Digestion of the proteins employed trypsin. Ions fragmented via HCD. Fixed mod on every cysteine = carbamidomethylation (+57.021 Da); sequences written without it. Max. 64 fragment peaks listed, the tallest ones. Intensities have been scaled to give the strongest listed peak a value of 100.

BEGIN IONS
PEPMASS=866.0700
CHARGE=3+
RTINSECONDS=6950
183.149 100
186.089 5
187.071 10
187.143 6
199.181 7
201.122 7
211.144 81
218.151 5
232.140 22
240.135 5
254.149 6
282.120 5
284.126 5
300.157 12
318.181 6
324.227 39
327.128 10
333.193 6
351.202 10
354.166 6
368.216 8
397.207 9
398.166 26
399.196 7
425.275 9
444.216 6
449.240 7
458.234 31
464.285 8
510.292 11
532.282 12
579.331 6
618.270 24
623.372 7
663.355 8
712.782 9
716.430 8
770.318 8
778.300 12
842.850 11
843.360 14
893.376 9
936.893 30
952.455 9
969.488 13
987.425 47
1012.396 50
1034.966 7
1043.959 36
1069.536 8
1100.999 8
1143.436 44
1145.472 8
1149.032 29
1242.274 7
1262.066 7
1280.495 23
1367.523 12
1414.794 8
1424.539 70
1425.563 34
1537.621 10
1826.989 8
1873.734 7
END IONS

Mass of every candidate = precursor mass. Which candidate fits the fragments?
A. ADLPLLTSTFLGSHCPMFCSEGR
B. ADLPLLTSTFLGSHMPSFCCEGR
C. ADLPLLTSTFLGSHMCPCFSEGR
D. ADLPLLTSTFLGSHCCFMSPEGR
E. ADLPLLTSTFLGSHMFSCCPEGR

E, ADLPLLTSTFLGSHMFSCCPEGR. b and y ions matched to peaks: 18 for A, 19 for B, 19 for C, 19 for D and 22 for E.

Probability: 0.99
Fragment annotation: 232.140 [y2], 458.234 [y4], 618.270 [y5], 778.300 [y6], 1012.396 [y8], 1143.436 [y9], 1280.495 [y10], 1367.523 [y11], 1424.539 [y12], 712.782 [y12 2+], 1537.621 [y13], 842.850 [y14 2+], 893.376 [y15 2+], 936.893 [y16 2+], 987.425 [y17 2+], 1043.959 [y18 2+], 1149.032 [y20 2+], 187.071 [b2], 300.157 [b3], 397.207 [b4], 510.292 [b5], 623.372 [b6], 1034.966 [y18-H2O 2+], 183.149 [internal-LP-CO], 211.144 [internal-LP], 282.120 [internal-GSH], 284.126 [internal-PEG], 318.181 [internal-FLG], 324.227 [internal-LPL], 425.275 [internal-PLLT], 449.240 [internal-STFL]